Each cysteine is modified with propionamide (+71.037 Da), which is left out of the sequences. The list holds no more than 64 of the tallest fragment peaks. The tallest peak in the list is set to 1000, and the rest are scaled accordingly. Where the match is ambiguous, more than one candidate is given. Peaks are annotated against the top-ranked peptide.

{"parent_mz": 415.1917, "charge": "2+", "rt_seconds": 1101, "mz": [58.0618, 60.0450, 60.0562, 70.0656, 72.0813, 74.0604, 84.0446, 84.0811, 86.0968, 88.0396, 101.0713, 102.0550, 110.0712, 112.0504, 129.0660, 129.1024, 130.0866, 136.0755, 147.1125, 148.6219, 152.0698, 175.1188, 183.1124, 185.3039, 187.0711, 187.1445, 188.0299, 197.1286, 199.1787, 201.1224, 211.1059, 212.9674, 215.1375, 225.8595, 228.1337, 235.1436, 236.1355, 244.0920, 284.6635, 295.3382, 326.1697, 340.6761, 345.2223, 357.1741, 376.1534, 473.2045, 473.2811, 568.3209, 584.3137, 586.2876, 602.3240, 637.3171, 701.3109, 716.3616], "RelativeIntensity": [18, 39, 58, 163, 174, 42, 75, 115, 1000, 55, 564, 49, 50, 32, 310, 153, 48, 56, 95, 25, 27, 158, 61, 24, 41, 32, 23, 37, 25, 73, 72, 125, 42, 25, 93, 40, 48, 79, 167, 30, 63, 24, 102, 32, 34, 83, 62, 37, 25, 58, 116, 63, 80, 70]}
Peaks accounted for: y1 +K = 147.1125 | y3 +M[+31.9898]Y = 473.2045 | y4 +I = 586.2876 | y5 +D = 701.3109 | b2 +GA = 129.0660 | b3 +D = 244.0920 | b4 +I = 357.1741 | y1-H2O = 129.1024 | y1-NH3 = 130.0866 | a2 = 101.0713 | internal AD = 187.0711 | imm(K-NH3) = 84.0811 | imm(L/I) = 86.0968 | imm(D) = 88.0396 | imm(Y) = 136.0755
Matches:
1. GADIM[+31.9898]YK, fairly confident, 90%
Precursor error: +0.1 ppm | Explained intensity: 53% | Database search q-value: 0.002 | Precursor neutral mass: 828.369 Da

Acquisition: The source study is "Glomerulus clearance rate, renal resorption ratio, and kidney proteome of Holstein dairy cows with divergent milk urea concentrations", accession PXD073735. The sample under study is from Bos taurus. Experimental condition: strain: German Holstein; material: kidney cortex and medulla; medium: total mixed ration, 15% crude protein. Proteins were cut into peptides with trypsin. Data acquired on Q Exactive HF.